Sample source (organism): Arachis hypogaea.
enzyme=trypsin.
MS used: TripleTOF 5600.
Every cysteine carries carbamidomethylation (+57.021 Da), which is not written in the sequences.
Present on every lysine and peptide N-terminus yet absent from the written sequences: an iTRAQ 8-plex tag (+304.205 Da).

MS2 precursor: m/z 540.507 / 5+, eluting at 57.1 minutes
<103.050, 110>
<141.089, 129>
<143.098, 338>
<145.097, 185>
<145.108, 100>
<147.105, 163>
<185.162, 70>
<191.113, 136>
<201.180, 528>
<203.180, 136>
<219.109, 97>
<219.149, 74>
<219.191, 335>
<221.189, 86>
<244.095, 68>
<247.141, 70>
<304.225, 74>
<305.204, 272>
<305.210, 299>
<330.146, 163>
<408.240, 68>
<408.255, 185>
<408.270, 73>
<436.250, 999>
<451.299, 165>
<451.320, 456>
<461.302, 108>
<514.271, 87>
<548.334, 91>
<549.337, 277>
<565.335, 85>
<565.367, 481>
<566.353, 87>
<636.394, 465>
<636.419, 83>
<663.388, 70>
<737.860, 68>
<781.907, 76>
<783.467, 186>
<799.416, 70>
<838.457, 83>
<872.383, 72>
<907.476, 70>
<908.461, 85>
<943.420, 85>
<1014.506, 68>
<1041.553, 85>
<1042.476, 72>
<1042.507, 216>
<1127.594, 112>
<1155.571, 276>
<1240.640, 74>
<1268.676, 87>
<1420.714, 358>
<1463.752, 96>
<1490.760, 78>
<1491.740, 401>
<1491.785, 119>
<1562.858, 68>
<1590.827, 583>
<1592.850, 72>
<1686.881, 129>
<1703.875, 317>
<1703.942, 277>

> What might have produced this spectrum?
MLNEDELRDAVLLVFANK
Match probability: 0.99

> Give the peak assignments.
int(NE) 244.10; a1 408.26; b1 436.25; y1 451.32; y2-NH3 548.33; b2 549.34; y2 565.37; y3 636.39; b3 663.39; b10-NH3^2 737.86; y4 783.47; b9 1420.71; a10 1463.75; b10 1491.74; b11 1590.83; b12-NH3 1686.88; b12 1703.88

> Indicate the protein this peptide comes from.
ADP-ribosylation factor (Ahy_A09g045191, A0A445BLT5), residues 110 to 127; it is shared, with other genes numbering 1.

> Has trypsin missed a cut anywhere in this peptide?
Count: 1. Location: after R8.

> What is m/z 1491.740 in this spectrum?
Identity of m/z 1491.740: b10 - the first 10 residues (MLNEDELRDA), charge 1+.